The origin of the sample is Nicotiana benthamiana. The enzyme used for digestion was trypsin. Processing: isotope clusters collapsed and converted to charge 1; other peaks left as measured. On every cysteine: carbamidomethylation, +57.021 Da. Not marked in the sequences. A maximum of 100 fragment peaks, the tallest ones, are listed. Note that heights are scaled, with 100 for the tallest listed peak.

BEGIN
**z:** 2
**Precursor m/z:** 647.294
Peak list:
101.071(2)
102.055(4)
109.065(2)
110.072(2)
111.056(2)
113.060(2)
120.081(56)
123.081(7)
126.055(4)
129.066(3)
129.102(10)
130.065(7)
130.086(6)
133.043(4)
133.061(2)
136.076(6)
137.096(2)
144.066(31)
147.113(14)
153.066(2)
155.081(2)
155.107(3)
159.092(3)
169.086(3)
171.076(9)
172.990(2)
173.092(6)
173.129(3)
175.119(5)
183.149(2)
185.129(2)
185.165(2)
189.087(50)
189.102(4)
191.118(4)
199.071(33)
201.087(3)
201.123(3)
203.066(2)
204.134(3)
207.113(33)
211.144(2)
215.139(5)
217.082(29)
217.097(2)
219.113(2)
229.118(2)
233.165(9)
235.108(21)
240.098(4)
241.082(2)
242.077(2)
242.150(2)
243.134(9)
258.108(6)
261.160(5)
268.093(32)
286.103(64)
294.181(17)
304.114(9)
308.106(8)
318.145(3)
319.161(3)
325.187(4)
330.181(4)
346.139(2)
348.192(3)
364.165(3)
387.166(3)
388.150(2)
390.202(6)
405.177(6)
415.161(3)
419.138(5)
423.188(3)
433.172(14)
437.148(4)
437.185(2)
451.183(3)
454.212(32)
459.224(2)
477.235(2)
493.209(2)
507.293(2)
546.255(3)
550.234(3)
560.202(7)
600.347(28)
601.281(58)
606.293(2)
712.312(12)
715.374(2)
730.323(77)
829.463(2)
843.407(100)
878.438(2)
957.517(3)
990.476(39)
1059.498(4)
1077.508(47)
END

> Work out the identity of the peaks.
y1	147.113
y2	294.181
y3	454.212
y4	601.281
y5	730.323
y6	843.407
y7	990.476
y8	1077.508
b2	217.082
b3	304.114
b4	451.183
y1-18	129.102
y1-17	130.086
y3-17	437.185
y5-18	712.312
y8-18	1059.498
b2-18	199.071
b3-18	286.103
b4-18	433.172
b5-18	546.255
a2	189.087
a4	423.188
internal-SF-28	207.113
internal-LE-28	215.139
internal-SF-18	217.097
internal-FL-28	233.165
internal-SF	235.108
internal-LE	243.134
internal-FL	261.160
internal-FC	308.106
internal-SFL-18	330.181
internal-SFL	348.192
internal-FLE	390.202
internal-EFC-18	419.138
internal-EFC	437.148
internal-SFLE	477.235
internal-LEFC	550.234
imm(E)	102.055
imm(F)	120.081
imm(C(cam))	133.043

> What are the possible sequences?
1. DTSFLEFCFK	high